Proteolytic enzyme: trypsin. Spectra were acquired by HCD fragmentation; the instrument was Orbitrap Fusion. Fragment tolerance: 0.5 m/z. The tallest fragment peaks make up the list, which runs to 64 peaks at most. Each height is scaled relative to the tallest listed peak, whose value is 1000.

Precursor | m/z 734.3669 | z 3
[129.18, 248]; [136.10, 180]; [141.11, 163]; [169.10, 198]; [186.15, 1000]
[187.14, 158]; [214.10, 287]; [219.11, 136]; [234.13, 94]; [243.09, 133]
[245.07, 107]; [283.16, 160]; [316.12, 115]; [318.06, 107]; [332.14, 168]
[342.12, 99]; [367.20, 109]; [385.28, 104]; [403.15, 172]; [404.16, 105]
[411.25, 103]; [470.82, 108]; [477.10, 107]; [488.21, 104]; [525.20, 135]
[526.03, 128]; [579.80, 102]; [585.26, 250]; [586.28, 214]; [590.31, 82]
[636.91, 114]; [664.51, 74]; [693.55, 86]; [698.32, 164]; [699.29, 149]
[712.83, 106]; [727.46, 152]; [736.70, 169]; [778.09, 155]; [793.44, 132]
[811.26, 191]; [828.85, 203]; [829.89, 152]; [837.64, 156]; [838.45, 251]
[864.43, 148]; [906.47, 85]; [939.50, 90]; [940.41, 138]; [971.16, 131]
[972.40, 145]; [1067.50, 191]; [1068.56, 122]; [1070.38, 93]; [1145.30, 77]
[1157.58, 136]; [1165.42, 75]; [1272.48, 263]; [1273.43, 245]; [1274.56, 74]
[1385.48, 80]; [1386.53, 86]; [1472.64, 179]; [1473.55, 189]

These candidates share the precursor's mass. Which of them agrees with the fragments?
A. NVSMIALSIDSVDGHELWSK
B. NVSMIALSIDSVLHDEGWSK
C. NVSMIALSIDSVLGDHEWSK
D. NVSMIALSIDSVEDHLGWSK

D fits best. Matched b and y ions: 14 for A, 14 for B, 13 for C and 16 for D.

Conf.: 0.99
Assignments:
ion	m/z
y2	234.13
y4	477.10
y5	590.31
y6	727.46
y9	1070.38
y10	1157.58
y11	1272.48
y11^2	636.91
y12	1385.48
y12^2	693.55
y13	1472.64
y13^2	736.70
y14^2	793.44
y15^2	828.85
b2	214.10
y3-NH3	403.15
b3-H2O	283.16
a2	186.15
y11 M+1	1273.43
y12 M+1	1386.53
y13 M+1	1473.55